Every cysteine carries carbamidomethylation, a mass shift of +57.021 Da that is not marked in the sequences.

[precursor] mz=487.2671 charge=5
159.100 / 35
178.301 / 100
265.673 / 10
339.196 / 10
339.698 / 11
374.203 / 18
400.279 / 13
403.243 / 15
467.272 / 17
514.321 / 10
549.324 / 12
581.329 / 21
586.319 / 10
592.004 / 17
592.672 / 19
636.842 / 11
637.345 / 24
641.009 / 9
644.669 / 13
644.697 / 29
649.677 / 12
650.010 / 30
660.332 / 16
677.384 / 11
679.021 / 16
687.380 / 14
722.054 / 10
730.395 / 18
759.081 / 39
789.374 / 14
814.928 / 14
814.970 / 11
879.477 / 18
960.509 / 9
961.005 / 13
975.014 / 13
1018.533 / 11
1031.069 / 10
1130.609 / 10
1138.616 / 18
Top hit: LNEQASEEILKVEQKYNKLR, probability 99%
Calculated monoisotopic mass: 2431.3071 Da
Precursor error: -3.3 ppm
Explained intensity: 50%
Backbone bonds with an ion: 12 of 19
From protein: Protein SET (SET, Q01105)
Taxon: Homo sapiens
Measured neutral mass: 2431.299 Da
Order taken from the database: L1-N2, A5-S6, E8-K11, V12-E13, K18-L19
Peak identities:
159.10 → z_1
400.28 → z_3
514.32 → z_4
677.38 → z_5
339.20 → z_5^2+
403.24 → z_6^2+
467.27 → z_7^2+
581.33 → z_9^2+
592.00 → z_14^3+
644.70 → z_16^3+
687.38 → z_17^3+
730.40 → z_18^3+
374.20 → c_3
660.33 → c_6
789.37 → c_7
636.84 → c_11^2+
814.93 → c_14^2+
586.32 → c_15^3+
960.51 → c_16^2+
759.08 → c_19^3+
961.01 → c_16^2+ isotope

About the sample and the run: The sample was sourced from Homo sapiens. Recorded for this sample: strain: U2OS; material: cells; genotype: HPF1 knockout; treatment: hydrogen peroxide; dose: 2 mM; time: 10 min; extract: nuclear soluble fraction, mono-ADP-ribose peptide enrichment. Protease for the digest: trypsin. MS2 spectra: ETD, acquired on Orbitrap Fusion Lumos.